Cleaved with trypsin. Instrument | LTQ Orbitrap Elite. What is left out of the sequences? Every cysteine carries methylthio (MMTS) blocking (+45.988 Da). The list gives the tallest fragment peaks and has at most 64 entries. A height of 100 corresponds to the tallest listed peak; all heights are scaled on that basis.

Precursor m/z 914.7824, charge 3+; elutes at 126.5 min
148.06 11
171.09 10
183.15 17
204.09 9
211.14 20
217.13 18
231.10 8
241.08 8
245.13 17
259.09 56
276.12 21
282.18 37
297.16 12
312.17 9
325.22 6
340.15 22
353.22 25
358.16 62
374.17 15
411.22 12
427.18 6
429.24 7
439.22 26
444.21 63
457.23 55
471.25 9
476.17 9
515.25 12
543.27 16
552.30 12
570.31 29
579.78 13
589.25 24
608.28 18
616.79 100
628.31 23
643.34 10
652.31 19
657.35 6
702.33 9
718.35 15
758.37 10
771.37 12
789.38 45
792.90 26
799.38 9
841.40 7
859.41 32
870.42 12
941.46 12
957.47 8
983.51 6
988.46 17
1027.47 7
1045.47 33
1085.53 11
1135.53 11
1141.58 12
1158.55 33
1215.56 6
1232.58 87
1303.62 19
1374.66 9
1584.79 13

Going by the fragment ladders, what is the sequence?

The precursor is at m/z 914.7824, its charge is 3+, and its neutral mass is 2741.325 Da.

y series, C-terminal end first, starting from the mass of water plus a proton (19.018):
y1 148.06: +129.04 = E
y2 276.12: +128.06 = Q
y4 444.21: +168.09 = a gap, perhaps A + P
y5 515.25: +71.04 = A
y6 643.34: +128.09 = K
y7 758.37: +115.03 = D
y9 988.46: +230.09 = a gap, perhaps E + T, or M + V
y10 1135.53: +147.07 = F
y11 1232.58: +97.05 = P
y12 1303.62: +71.04 = A
y13 1374.66: +71.04 = A
y15 1584.79: +210.13 = a gap, perhaps L/I + P
From the last y ion up to MH+: 1157.54 = unidentified residues

Take a proton (1.007) as the start and read the b series from the N-terminus:
b2 259.09: +258.08 = tentatively E + E
b3 358.16: +99.07 = V
b4 457.23: +99.07 = V
b5 570.31: +113.08 = L/I
b6 657.35: +87.04 = S
b 1045.47: +388.12 = unidentified residues
b 1158.55: +113.08 = L/I

Together the steps give [258.08 Da]VVLS[388.12 Da]L[210.13 Da]AAPF[230.09 Da]DKA[168.09 Da]QE, with each open stretch written as its mass. L stands for leucine or isoleucine, which have the same mass.

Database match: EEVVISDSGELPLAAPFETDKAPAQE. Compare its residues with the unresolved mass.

258.08: EE, 258.085 by calculation
388.12: DSGE, 388.123 by calculation
210.13: PL, 210.137 by calculation
230.09: ET, 230.090 by calculation
168.09: PA, 168.090 by calculation
Whole peptide: calculated 2741.328 Da, measured 2741.325.

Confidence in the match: 99%
Explained peaks:
148.06: y1
183.15: int LP-CO
211.14: int LP
217.13: int PF-CO
231.10: a2
241.08: b2-H2O
245.13: int PF
259.09: b2
276.12: y2
282.18: int PLA
297.16: int PAQ
340.15: b3-H2O
353.22: int PLAA
358.16: b3
374.17: int PFE
427.18: y4-NH3
429.24: a4
439.22: b4-H2O
444.21: y4
457.23: b4
515.25: y5
552.30: b5-H2O
570.31: b5
608.28: y11-NH3++
616.79: y11++
643.34: y6
652.31: y12++
657.35: b6
718.35: int PFETDK
758.37: y7
792.90: y15++
841.40: b8-H2O
988.46: y9
1045.47: b10
1135.53: y10
1158.55: b11
1215.56: y11-NH3
1232.58: y11
1303.62: y12
1374.66: y13
1584.79: y15